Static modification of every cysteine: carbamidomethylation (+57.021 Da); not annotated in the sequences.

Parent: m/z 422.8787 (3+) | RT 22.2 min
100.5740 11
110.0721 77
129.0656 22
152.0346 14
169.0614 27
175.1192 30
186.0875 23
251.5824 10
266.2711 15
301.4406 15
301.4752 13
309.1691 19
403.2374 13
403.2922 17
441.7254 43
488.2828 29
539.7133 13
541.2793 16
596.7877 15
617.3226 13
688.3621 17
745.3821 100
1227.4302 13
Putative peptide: GQAGAHGAEALER, near certain, 99%
Modifications: none; Elemental formula: C51H83N19O19; Precursor mass error: +2.4 ppm; Explained intensity: 73%; Order not fixed by the main ion series: G1-Q2, A3-A5, A10-E12
Annotation:
mz,ion
175.1192,y1
488.2828,y4
617.3226,y5
309.1691,y5++
688.3621,y6
745.3821,y7
441.7254,y8++
186.0875,b2
596.7877,y12-NH3++
169.0614,b2-NH3
129.0656,internal AG
110.0721,imm. H

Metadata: organism=Sus scrofa domesticus. Proteins were proteolysed with trypsin. Instrument = Q Exactive HF; fragmentation = HCD.